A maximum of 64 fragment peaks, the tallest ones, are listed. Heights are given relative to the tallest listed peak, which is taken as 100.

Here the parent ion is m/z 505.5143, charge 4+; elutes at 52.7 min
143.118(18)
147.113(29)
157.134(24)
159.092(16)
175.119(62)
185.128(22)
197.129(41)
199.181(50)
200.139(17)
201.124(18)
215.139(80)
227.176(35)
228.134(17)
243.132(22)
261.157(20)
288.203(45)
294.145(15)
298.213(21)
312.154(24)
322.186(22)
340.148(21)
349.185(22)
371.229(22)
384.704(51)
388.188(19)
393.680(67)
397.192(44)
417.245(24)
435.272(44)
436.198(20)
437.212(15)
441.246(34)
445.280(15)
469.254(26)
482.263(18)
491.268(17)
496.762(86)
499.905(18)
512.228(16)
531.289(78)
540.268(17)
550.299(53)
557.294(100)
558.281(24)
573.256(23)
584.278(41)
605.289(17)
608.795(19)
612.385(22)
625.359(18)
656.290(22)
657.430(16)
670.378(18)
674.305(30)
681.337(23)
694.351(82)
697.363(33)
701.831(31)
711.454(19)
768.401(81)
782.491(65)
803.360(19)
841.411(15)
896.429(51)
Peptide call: KLEADIN[Ammonia-loss]ELEIALDHANK
Certainty: 70%
Neutral mass: 2018.028 Da
Annotation:
- 147.113: y1
- 261.157: y2
- 298.213: internal IAL
- 340.148: internal IN[Ammonia-loss]E
- 349.185: y6^2
- 371.229: b3
- 384.704: y7^2
- 437.212: internal ALDH
- 441.246: y8^2
- 469.254: y4
- 496.762: y9-H2O^2
- 540.268: b5-NH3
- 557.294: b5
- 584.278: y5
- 670.378: b6
- 697.363: y6
- 768.401: y7
- 896.429: b8

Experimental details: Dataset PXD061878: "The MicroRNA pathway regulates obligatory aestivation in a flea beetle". The sample is from Psylliodes chrysocephalus. Conditions of this sample: material: whole body, adult females (pool of 4). Protein digestion was performed with trypsin. Instrument = Q Exactive; fragmentation = HCD.